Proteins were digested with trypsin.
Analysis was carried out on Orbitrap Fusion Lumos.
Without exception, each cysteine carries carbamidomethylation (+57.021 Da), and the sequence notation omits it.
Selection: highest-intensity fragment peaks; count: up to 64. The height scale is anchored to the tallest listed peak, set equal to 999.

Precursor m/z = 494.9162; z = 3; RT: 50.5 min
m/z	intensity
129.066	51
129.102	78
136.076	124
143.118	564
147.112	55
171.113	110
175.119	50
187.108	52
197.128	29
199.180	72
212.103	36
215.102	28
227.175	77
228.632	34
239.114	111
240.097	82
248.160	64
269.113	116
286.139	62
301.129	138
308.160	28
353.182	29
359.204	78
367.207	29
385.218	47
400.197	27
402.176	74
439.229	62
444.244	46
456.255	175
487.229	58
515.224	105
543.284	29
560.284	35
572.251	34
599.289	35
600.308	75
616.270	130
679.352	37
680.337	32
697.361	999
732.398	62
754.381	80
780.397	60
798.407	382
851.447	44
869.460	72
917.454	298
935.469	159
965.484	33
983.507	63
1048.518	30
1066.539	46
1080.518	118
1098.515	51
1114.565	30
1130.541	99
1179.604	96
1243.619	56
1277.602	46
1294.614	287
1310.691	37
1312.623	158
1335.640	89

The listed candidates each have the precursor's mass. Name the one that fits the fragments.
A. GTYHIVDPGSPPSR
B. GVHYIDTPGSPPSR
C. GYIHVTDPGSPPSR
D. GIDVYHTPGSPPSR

GIDVYHTPGSPPSR, candidate D.

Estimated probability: 99%
Ion assignments: 136.076 [imm(Y)]; 143.118 [a2]; 171.113 [b2]; 175.119 [y1]; 187.108 [int(DV-CO)]; 215.102 [int(DV)]; 228.632 [y4++]; 239.114 [int(HT)]; 286.139 [b3]; 301.129 [int(YH)]; 359.204 [y3]; 400.197 [int(VYH)]; 402.176 [int(YHT)]; 439.229 [y4-NH3]; 456.255 [y4]; 515.224 [int(DVYH)]; 543.284 [y5]; 600.308 [y6]; 679.352 [y7-H2O]; 680.337 [y7-NH3]; 697.361 [y7]; 780.397 [y8-H2O]; 798.407 [y8]; 917.454 [y9-H2O]; 935.469 [y9]; 1080.518 [y10-H2O]; 1098.515 [y10]; 1294.614 [y12-H2O]; 1312.623 [y12]